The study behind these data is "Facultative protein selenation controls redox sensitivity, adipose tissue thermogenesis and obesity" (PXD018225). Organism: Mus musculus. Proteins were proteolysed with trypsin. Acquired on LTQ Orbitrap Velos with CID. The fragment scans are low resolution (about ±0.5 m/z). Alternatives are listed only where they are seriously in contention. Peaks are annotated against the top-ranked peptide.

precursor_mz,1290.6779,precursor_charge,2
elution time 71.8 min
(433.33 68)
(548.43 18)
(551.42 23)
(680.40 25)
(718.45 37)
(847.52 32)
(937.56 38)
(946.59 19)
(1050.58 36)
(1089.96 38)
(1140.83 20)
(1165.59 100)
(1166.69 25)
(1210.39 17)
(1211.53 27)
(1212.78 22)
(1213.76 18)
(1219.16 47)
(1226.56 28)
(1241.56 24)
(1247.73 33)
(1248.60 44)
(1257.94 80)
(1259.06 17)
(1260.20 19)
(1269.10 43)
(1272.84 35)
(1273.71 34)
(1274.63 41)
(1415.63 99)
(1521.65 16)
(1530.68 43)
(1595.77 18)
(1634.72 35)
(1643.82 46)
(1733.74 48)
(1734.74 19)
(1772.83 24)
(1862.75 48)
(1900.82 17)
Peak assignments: y2 +GK[+229.1629] (433.33); y3 +D (548.43); y5 +AV (718.45); y6 +E (847.52); y7 +V (946.59); y10 +C[+125.0477]QL (1415.63); y11 +D (1530.68); y12 +I (1643.82); y13 +E (1772.83); y14 +Q (1900.82); y17^2 +LHE (1140.83); b3 +[+229.1629]-ALH (551.42); b4 +E (680.40); b6 +QE (937.56); b7 +I (1050.58); b8 +D (1165.59); b10 +C[+125.0477]Q (1521.65); b11 +L (1634.72); b12 +V (1733.74); b13 +E (1862.75); b8 M+1 (1166.69); b12 M+1 (1734.74)
Suggested sequence: [+229.1629]-ALHEQEIDC[+125.0477]QLVEAVDGK[+229.1629], 0.99
Modifications: a TMT 6/10/11-plex tag on the N-terminus, N-ethylmaleimide on C9 and a TMT 6/10/11-plex tag on K18
Chemical formula: C106[13C]8H184N26[15N]2O37S
Calculated mass: 2579.3307 Da
Error: +4.1 ppm
Explained intensity: 59%
Bond coverage: 13 of 17
Taxon: Mus musculus
Measured neutral mass: 2579.341 Da
Residues whose order the peaks leave open: L2-H3, C9-Q10, A14-V15, G17-K18